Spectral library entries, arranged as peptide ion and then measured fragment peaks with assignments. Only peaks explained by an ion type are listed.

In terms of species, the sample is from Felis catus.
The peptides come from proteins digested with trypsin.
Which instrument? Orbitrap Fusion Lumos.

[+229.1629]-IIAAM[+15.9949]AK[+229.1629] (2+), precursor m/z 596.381
peak 230.169 / 136 = cleaved tag; peak 315.259 / 66 = a1+;
peak 343.253 / 109 = b1+; peak 376.275 / 44 = y1+;
peak 428.342 / 32 = a2+; peak 447.312 / 35 = y2+;
peak 456.337 / 62 = b2+; peak 527.374 / 59 = b3+;
peak 530.349 / 38 = y3-CH4SO+; peak 564.380 / 1000 = precursor-CH4SO++;
peak 587.370 / 15 = precursor-H2O++; peak 598.411 / 42 = b4+;
peak 601.385 / 47 = y4-CH4SO+; peak 665.383 / 13 = y4+;
peak 672.422 / 71 = y5-CH4SO+; peak 681.447 / 18 = b5-CH4SO+;
peak 736.415 / 23 = y5+; peak 752.485 / 12 = b6-CH4SO+;
peak 785.505 / 99 = y6-CH4SO+; peak 849.498 / 33 = y6+
Certainty: 0.99